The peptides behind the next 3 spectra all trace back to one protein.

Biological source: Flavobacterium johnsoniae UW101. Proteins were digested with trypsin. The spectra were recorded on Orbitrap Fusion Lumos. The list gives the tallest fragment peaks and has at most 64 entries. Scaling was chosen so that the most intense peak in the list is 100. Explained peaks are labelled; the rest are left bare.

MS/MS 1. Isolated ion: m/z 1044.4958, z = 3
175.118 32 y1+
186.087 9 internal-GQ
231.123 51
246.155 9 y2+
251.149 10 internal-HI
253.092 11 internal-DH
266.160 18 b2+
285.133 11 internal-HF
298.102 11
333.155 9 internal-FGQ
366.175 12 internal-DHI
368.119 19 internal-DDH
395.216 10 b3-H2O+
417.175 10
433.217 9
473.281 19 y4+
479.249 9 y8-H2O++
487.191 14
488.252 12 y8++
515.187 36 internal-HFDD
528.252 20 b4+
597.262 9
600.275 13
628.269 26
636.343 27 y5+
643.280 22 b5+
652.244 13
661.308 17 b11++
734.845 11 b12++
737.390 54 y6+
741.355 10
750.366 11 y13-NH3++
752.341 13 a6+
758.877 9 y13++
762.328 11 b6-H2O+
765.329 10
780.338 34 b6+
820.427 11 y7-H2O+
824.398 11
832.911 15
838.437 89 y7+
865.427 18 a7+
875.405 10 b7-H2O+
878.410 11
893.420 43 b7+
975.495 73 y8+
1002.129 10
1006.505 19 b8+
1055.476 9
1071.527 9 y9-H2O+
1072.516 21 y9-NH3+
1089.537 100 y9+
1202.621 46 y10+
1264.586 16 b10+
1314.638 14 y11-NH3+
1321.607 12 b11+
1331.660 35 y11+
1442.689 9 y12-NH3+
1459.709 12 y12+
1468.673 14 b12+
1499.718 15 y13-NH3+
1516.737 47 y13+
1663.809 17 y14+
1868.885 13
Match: KHFDDHIIEEGFFGQEINHTTYNLAR
How sure: 98%
Next best: none close

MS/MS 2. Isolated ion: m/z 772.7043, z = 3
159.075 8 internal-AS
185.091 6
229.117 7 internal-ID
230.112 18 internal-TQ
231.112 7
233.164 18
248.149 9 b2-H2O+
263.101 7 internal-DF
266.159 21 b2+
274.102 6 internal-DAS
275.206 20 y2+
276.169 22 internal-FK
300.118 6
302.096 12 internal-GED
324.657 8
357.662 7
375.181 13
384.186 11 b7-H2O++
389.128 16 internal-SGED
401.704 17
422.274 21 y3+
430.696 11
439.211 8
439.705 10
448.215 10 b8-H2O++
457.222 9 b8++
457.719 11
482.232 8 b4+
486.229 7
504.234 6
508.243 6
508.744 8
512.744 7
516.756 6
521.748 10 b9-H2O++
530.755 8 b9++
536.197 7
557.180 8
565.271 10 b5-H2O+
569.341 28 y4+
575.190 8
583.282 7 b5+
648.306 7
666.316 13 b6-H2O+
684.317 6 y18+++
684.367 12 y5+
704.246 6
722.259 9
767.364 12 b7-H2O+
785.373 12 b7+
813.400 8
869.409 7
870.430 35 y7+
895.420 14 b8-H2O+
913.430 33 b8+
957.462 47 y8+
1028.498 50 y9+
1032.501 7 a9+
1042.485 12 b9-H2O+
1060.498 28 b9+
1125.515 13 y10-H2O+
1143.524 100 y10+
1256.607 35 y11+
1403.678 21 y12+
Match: HKTDTTTQFIDASGEDFFKK
How sure: 99%
Next best: none close

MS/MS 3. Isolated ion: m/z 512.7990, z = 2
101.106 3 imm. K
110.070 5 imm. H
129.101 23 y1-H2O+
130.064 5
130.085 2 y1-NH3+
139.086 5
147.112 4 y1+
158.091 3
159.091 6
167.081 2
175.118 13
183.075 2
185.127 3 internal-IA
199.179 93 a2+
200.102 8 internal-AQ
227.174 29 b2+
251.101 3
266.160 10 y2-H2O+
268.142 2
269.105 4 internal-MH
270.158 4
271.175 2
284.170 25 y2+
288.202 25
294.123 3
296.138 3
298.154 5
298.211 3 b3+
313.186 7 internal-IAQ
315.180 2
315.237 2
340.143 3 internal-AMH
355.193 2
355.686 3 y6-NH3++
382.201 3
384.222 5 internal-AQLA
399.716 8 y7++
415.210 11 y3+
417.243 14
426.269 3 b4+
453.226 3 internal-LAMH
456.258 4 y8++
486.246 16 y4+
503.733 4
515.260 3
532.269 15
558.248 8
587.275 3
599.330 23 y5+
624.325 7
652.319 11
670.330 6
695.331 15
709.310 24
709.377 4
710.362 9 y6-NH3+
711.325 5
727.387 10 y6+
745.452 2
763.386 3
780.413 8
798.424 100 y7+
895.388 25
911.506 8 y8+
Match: LIAQLAMHK
How sure: 99%
Next best: none close

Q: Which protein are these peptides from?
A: site-specific DNA-methyltransferase (adenine-specific) (Fjoh_4393, A5FBM8).

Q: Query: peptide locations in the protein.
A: LIAQLAMHK (206-214), KHFDDHIIEEGFFGQEINHTTYNLAR (237-262), HKTDTTTQFIDASGEDFFKK (405-424).

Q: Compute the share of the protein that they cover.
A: 55 of the 515 residues, or 11%.